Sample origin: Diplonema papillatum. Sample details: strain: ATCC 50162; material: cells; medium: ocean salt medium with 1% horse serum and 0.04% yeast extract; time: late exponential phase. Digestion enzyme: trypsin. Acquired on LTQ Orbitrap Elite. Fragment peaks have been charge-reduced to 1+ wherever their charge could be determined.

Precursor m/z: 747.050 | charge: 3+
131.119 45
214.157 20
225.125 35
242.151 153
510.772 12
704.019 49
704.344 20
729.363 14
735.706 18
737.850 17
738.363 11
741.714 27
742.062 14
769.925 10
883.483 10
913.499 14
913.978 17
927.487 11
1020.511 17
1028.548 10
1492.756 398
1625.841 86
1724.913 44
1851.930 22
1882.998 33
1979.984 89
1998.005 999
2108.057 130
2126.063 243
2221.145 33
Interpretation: IQN(deam)GTVSEYLIHHNAETLAK
Certainty: leaning, 80%
Precursor neutral mass: 2238.128 Da
Fragment matches:
1998.005 y18
2126.063 y19
242.151 b2
2108.057 y19-H2O
1979.984 y18-H2O
1625.841 y14
1724.913 y15
225.125 b2-NH3
1882.998 y17
214.157 a2
510.772 y9²⁺
738.363 b13-H2O²⁺